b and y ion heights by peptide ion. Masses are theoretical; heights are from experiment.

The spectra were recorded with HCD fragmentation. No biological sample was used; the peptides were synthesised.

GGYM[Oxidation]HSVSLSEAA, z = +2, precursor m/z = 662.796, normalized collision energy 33
161.092 100.0 "y2"
278.114 6.0 "b3"
290.135 5.0 "y3"
374.658 2.0 "b7(2+)"
377.167 6.0 "y4"
418.174 9.0 "b8(2+)"
425.149 6.0 "b4"
474.716 9.0 "b9(2+)"
518.232 22.0 "b10(2+)"
562.208 18.0 "b5"
582.753 9.0 "b11(2+)"
649.240 27.0 "b6"
748.308 53.0 "b7"
835.340 47.0 "b8"
948.424 40.0 "b9"
1035.456 33.0 "b10"
1164.499 25.0 "b11"

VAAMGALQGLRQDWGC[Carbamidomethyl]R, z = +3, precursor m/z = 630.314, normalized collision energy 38
171.113 82.0 "b2"
175.119 29.0 "y1"
242.150 52.0 "b3"
373.190 2.0 "b4"
392.171 8.0 "y3"
574.275 11.0 "y9(2+)"
578.250 100.0 "y4"
638.304 7.0 "y10(2+)"
693.277 3.0 "y5"
694.846 16.0 "y11(2+)"
730.365 15.0 "y12(2+)"
758.875 74.0 "y13(2+)"
821.336 9.0 "y6"
824.396 36.0 "y14(2+)"
859.914 57.0 "y15(2+)"
895.433 32.0 "y16(2+)"

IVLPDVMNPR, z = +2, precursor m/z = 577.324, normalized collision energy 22
213.160 54.0 "b2"
272.172 2.0 "y2"
326.244 26.0 "b3"
414.705 49.0 "y7(2+)"
471.247 69.0 "y8(2+)"
517.255 4.0 "y4"
616.324 3.0 "y5"
731.350 3.0 "y6"
828.403 100.0 "y7"
941.487 28.0 "y8"
1040.556 2.0 "y9"